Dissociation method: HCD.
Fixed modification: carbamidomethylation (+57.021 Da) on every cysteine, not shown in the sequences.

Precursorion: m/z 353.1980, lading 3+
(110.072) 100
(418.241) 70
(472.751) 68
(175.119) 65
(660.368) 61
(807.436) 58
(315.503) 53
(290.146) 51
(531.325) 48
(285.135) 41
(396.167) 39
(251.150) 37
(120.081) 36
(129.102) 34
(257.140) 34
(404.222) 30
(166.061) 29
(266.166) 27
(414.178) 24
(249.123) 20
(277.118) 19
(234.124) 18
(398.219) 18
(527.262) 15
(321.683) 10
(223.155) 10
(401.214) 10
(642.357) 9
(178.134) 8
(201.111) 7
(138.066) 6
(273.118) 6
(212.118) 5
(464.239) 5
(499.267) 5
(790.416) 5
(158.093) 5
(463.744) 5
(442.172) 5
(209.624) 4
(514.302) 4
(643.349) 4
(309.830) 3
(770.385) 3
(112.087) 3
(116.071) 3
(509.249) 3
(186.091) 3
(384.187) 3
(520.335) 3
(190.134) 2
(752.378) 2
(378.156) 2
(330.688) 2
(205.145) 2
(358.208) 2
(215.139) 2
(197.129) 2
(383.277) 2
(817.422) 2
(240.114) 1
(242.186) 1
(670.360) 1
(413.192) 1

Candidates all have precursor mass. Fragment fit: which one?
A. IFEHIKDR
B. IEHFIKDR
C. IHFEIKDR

Answer: C

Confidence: 0.99
Peaks accounted for:
* 175.119 = y1+
* 290.146 = y2+
* 418.241 = y3+
* 209.624 = y3++
* 531.325 = y4+
* 266.166 = y4++
* 660.368 = y5+
* 330.688 = y5++
* 807.436 = y6+
* 404.222 = y6++
* 472.751 = y7++
* 315.503 = y7+++
* 251.150 = b2+
* 398.219 = b3+
* 527.262 = b4+
* 158.093 = y1-NH3+
* 273.118 = y2-NH3+
* 401.214 = y3-NH3+
* 201.111 = y3-NH3++
* 514.302 = y4-NH3+
* 642.357 = y5-H2O+
* 321.683 = y5-H2O++
* 790.416 = y6-NH3+
* 463.744 = y7-H2O++
* 464.239 = y7-NH3++
* 509.249 = b4-H2O+
* 223.155 = a2+
* 499.267 = a4+
* 242.186 = int. IK
* 249.123 = int. FE-CO
* 257.140 = int. HF-CO
* 277.118 = int. FE
* 285.135 = int. HF
* 396.167 = int. HFE-H2O
* 414.178 = int. HFE
* 110.072 = immonium H
* 112.087 = immonium R-NH3
* 120.081 = immonium F